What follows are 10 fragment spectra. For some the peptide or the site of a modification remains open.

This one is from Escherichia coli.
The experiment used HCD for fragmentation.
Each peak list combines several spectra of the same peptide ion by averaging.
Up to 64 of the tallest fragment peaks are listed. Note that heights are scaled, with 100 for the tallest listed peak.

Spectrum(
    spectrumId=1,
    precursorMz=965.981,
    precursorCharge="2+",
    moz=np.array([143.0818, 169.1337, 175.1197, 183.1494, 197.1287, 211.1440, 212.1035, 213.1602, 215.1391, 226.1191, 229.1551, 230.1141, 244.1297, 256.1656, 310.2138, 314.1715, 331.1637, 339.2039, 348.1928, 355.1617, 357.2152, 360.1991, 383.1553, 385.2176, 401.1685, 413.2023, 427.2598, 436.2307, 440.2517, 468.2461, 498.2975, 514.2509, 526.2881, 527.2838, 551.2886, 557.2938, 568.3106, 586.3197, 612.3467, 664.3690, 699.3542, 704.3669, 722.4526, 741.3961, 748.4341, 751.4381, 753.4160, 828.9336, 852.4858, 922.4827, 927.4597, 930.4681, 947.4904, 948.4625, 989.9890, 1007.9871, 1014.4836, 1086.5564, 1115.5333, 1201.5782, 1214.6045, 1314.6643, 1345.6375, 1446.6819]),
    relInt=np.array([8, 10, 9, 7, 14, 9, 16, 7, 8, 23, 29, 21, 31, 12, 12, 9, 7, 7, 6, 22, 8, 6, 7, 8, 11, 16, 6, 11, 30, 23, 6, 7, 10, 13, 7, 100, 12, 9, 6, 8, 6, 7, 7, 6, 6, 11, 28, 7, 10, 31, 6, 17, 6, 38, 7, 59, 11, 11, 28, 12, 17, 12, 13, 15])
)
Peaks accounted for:
b1 143.0818
b2 256.1656
internal-TQT 331.1637
b3-H2O 339.2039
b3 357.2152
y3 385.2176
b4-NH3 468.2461
y4 498.2975
b5-H2O 568.3106
b5 586.3197
y6 612.3467
b6-H2O 699.3542
y7 741.3961
y9 927.4597
y10 1014.4836
y11 1115.5333
y12 1214.6045
y13 1345.6375
y14 1446.6819
Shortlist:
1. (+43.01)-VLTQTMVTSADEGGLHTK (near certain, 99%)
Chemical formula: C80H135N23O30S | Explained intensity: 22%

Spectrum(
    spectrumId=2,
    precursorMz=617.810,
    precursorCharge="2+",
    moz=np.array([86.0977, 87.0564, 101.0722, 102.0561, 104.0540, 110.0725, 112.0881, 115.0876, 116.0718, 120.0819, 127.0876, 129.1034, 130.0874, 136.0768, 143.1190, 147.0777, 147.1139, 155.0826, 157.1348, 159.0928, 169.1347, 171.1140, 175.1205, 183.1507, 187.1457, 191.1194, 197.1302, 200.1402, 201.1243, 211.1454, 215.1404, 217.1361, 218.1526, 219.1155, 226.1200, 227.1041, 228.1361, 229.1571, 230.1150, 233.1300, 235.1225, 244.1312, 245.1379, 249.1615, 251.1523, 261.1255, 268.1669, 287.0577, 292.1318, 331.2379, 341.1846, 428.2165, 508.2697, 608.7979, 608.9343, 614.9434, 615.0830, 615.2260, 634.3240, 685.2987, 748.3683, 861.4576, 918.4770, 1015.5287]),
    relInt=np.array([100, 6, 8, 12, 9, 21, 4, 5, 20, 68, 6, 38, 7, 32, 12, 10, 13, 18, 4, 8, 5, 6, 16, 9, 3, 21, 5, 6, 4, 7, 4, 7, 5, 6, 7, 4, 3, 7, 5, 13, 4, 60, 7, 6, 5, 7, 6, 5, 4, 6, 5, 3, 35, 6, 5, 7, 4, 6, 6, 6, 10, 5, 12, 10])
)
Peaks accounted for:
L/I immonium 86.0977
N immonium 87.0564
M immonium 104.0540
F immonium 120.0819
y1-H2O 129.1034
y1-NH3 130.0874
y1 147.1139
y2-H2O 200.1402
y2-NH3 201.1243
y2 218.1526
internal-PGL 268.1669
y3 331.2379
y10++ 508.2697
prec-H2O++ 608.7979
y6 634.3240
y7 748.3683
y8 861.4576
y9 918.4770
y10 1015.5287
Shortlist:
1. AF(+0.98)PGLNGMDLAK (near certain, 99%)
Chemical formula: C55H87N13O17S | Explained intensity: 45%

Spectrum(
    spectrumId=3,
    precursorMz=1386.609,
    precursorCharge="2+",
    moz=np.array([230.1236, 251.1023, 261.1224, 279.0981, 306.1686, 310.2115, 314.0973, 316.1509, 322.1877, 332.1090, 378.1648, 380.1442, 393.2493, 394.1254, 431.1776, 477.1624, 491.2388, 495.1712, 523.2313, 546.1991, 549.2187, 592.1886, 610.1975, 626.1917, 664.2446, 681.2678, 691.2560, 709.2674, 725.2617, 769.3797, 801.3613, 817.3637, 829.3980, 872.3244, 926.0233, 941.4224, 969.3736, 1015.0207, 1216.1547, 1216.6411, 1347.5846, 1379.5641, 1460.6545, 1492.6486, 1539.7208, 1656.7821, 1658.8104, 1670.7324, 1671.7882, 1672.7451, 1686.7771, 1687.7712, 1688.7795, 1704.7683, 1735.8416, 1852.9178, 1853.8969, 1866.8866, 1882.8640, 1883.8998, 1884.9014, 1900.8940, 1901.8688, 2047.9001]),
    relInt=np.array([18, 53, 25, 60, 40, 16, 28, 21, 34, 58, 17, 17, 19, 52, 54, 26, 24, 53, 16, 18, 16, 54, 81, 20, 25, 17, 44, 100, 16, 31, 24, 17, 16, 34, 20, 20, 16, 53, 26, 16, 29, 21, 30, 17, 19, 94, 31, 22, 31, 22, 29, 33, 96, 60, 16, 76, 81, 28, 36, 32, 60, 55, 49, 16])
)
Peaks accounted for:
a2 251.1023
internal-YP 261.1224
b2 279.0981
internal-PVI 310.2115
internal-DTD-H2O 314.0973
internal-TDV 316.1509
y2 322.1877
internal-DTD 332.1090
internal-DVY 378.1648
internal-YDT 380.1442
internal-PVPV 393.2493
b3 394.1254
internal-DTDV 431.1776
b4-H2O 477.1624
y3-NH3 491.2388
b4 495.1712
b5-H2O 592.1886
b5 610.1975
a6 681.2678
b6-H2O 691.2560
b6 709.2674
y5 769.3797
b7 872.3244
y7 941.4224
b8 969.3736
y13-H2O 1686.7771
y13-H2O isotope 1687.7712
y13 1704.7683
y15-H2O 1882.8640
y15 1900.8940
y15 isotope 1901.8688
Shortlist:
1. DYDTDVYPVPVINY(+47.98)EGDNFWFR (near certain, 99%)
Chemical formula: C128H170N28O42 | Explained intensity: 53%

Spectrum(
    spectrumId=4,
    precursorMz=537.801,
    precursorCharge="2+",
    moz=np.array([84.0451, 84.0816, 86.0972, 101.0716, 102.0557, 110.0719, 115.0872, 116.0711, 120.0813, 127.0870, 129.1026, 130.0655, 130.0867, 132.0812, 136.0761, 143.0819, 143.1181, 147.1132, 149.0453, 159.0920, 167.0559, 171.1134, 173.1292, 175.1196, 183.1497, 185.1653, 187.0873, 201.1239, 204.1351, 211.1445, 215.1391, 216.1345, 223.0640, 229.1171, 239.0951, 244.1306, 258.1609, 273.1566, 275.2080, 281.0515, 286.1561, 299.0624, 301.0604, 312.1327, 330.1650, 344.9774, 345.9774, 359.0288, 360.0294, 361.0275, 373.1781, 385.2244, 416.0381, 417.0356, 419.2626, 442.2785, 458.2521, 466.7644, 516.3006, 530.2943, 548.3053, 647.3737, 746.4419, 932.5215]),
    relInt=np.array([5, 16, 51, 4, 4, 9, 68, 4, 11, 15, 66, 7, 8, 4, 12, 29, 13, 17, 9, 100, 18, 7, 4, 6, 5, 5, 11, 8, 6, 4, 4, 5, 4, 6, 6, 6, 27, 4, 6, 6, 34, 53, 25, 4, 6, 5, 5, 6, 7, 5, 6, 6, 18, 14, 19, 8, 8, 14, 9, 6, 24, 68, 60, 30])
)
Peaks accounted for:
E-H2O immonium 84.0451
K-NH3 immonium 84.0816
E immonium 102.0557
a1 115.0872
y1-H2O 129.1026
y1-NH3 130.0867
b1 143.0819
y1 147.1132
W immonium 159.0920
internal-VE-CO 201.1239
internal-SK 216.1345
internal-VE 229.1171
internal-WV-CO 258.1609
internal-GSK 273.1566
y2 275.2080
internal-WV 286.1561
internal-VEGS 373.1781
internal-WVV 385.2244
y4 419.2626
y8-NH3++ 458.2521
y8++ 466.7644
y5-H2O 530.2943
y5 548.3053
y6 647.3737
y7 746.4419
y8 932.5215
Shortlist:
1. (+43.01)-VWVVEGSKK (near certain, 99%)
Chemical formula: C49H79N13O14 | Explained intensity: 62%

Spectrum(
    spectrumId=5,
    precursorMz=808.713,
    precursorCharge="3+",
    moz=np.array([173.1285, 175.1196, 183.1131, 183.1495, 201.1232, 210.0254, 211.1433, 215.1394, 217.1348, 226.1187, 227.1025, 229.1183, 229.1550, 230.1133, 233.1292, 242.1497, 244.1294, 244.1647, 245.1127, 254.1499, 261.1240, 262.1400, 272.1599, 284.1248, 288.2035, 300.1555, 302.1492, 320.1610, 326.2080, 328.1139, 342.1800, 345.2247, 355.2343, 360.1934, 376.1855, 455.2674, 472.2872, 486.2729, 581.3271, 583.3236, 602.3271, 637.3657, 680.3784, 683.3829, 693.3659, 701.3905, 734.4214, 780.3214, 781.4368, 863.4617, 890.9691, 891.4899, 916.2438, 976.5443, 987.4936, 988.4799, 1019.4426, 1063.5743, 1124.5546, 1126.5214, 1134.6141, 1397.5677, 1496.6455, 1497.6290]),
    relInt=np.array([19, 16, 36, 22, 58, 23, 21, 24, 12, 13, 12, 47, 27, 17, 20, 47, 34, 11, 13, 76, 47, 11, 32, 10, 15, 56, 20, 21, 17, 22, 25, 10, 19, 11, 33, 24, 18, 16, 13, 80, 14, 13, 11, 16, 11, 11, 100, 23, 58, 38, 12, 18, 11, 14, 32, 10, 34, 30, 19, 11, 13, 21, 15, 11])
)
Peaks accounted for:
a2 173.1285
b2-H2O 183.1131
b2 201.1232
a3 244.1647
b3-H2O 254.1499
y2-NH3 261.1240
b3 272.1599
y6 693.3659
Shortlist:
1. LSALPDDTLVCCAHEYTLSNMK (toss-up, 60%)

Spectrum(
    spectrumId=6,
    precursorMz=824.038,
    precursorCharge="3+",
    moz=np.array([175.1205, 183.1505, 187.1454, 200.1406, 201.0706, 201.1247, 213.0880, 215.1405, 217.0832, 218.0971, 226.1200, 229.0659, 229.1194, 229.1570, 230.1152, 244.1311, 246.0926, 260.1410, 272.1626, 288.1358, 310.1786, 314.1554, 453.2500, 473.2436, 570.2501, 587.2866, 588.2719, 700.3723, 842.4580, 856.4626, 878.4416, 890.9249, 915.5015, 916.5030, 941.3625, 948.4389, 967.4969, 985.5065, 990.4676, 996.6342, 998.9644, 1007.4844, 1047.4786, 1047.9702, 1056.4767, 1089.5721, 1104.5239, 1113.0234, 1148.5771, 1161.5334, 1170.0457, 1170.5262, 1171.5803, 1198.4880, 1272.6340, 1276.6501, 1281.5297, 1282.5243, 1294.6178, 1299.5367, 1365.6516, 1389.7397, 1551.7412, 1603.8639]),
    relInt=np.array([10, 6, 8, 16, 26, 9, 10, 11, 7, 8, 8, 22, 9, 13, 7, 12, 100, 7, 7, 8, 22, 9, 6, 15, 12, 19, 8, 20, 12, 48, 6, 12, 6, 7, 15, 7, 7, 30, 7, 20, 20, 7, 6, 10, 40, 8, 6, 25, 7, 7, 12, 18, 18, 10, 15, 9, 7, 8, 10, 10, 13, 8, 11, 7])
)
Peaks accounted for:
internal-ID-CO 201.1247
internal-DT 217.0832
a2 218.0971
b2-NH3 229.0659
internal-ID 229.1194
internal-TQ 230.1152
b2 246.0926
internal-TW-CO 260.1410
internal-TW 288.1358
y2 310.1786
y3 473.2436
y4 587.2866
y5 700.3723
y7 856.4626
b8 941.3625
y15++ 948.4389
y8-H2O 967.4969
y8 985.5065
y16++ 998.9644
y17-H2O++ 1047.4786
y17-NH3++ 1047.9702
y17++ 1056.4767
y18++ 1113.0234
y19-NH3++ 1161.5334
y19++ 1170.0457
y9 1171.5803
b10 1198.4880
y10 1272.6340
b11-H2O 1281.5297
b11-H2O isotope 1282.5243
b11 1299.5367
Shortlist:
1. MNIDTDTQWATWEGVLNYYK with a sodium ion in place of a proton (+21.982 Da); the site is not settled (near certain, 99%)

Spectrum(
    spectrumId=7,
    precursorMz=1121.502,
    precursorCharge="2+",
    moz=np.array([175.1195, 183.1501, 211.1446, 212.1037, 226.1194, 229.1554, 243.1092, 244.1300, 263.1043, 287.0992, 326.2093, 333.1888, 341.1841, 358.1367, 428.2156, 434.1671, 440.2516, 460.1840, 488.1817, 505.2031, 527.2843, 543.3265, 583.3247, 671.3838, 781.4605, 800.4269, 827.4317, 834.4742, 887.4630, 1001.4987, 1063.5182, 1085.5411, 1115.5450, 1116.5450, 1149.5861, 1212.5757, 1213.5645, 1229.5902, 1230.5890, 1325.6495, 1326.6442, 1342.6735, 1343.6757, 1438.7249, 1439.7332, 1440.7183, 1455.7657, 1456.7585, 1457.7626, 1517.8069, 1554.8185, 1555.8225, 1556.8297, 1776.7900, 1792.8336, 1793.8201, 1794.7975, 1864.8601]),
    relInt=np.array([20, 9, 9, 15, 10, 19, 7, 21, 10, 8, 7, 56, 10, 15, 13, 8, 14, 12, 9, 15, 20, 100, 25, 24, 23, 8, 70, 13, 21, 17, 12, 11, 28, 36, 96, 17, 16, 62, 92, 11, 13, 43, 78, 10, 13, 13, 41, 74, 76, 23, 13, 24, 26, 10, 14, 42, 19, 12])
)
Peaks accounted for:
y1 175.1195
internal-GNA 243.1092
b2 263.1043
internal-DGN 287.0992
y3 333.1888
internal-DGNA 358.1367
b4 434.1671
b5-NH3 488.1817
b5 505.2031
y5 543.3265
y6 671.3838
y7 800.4269
y8 887.4630
y9 1001.4987
y10 1115.5450
y10 isotope 1116.5450
y11 1229.5902
y11 isotope 1230.5890
y12-NH3 1325.6495
y12-NH3 isotope 1326.6442
y12 1342.6735
y13-NH3 1438.7249
y13-NH3 isotope 1439.7332
y13-NH3 2nd isotope 1440.7183
y13 1455.7657
y14 1554.8185
y14 isotope 1555.8225
y14 2nd isotope 1556.8297
Shortlist:
1. FDGNAC(+79.97)VLLNNNSEQPIGTR (near certain, 99%)
Chemical formula: C90H145N28O35PS | Explained intensity: 49%

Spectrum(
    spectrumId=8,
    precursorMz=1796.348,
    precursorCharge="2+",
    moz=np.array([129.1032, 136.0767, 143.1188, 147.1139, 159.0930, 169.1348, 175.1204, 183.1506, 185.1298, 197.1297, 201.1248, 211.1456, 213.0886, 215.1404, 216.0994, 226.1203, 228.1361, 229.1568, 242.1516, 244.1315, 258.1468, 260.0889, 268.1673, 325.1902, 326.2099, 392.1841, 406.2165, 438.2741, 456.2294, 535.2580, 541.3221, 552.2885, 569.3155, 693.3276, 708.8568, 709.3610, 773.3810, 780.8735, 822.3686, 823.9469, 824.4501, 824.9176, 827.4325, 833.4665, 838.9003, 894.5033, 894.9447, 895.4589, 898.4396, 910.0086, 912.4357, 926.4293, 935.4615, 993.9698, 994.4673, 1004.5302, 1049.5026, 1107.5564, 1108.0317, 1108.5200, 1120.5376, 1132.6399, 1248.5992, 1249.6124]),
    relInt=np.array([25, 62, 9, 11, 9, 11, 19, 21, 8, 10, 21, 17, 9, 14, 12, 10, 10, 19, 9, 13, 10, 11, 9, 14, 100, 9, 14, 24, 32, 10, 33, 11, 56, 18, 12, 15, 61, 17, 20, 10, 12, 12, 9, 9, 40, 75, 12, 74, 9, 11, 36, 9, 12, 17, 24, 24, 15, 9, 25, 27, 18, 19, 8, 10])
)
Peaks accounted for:
y1-H2O 129.1032
Y immonium 136.0767
y1 147.1139
W immonium 159.0930
a2 215.1404
y2-NH3 258.1468
y3 406.2165
y4 535.2580
y6 693.3276
y7 822.3686
b7 833.4665
y8 935.4615
b9 1004.5302
y9 1049.5026
y10 1120.5376
y11 1248.5992
y11 isotope 1249.6124
Shortlist:
1. LESRPIHGNPWEEM(+15.99)FYLDIQANLESAEMQK (very likely, 90%)
Chemical formula: C158H239N41O51S2 | Explained intensity: 22%

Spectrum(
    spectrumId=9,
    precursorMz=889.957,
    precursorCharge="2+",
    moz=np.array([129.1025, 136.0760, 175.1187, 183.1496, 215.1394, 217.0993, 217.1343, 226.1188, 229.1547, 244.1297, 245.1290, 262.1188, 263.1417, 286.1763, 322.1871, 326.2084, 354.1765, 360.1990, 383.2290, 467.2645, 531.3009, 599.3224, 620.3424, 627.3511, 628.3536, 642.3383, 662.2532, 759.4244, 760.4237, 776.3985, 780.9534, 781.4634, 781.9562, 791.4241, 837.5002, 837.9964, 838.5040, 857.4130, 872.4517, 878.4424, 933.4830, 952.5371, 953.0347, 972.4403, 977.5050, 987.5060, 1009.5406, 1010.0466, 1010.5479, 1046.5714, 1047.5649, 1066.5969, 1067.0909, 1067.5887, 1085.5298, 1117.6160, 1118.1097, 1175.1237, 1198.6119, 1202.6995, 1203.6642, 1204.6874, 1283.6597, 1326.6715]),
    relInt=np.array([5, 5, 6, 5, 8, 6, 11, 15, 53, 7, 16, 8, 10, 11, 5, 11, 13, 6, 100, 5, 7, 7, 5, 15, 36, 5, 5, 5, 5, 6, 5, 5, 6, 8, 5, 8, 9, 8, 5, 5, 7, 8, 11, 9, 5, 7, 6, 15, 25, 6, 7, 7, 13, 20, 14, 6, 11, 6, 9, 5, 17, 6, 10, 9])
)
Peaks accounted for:
Y immonium 136.0760
y1 175.1187
y2-NH3 245.1290
y13++ 776.3985
y7 857.4130
y8 972.4403
y9 1085.5298
b10 1198.6119
y11 1326.6715
Shortlist:
1. LNPQQILDFEVGYSR (very likely, 90%)
Chemical formula: C80H123N21O25 | Explained intensity: 12%

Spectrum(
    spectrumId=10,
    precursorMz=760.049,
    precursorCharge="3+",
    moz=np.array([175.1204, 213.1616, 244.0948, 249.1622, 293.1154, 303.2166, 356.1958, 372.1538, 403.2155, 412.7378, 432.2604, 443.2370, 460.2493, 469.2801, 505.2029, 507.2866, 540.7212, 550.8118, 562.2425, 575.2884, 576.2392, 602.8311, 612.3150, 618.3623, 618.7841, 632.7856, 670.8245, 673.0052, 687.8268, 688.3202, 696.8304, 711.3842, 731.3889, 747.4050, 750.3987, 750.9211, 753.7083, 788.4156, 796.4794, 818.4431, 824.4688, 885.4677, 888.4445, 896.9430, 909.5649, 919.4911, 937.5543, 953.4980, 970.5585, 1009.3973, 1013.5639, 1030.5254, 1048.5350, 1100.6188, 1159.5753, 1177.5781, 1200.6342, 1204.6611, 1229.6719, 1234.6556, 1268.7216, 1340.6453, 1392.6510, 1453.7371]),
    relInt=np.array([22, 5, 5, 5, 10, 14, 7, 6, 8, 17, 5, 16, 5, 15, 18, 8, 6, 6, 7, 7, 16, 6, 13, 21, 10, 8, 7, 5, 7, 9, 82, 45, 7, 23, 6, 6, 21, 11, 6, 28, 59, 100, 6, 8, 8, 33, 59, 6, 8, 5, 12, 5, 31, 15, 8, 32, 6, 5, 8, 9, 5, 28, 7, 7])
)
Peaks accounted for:
y1 175.1204
y2 303.2166
y3 432.2604
y8++ 460.2493
b6 612.3150
y5 618.3623
y6 747.4050
y7 818.4431
y8 919.4911
y9-H2O 1030.5254
y9 1048.5350
y10-H2O 1159.5753
y10 1177.5781
Shortlist:
1. RPASEAALLY(+28.99)EETAESVEKR (near certain, 99%)
Chemical formula: C96H156N28O36 | Explained intensity: 24%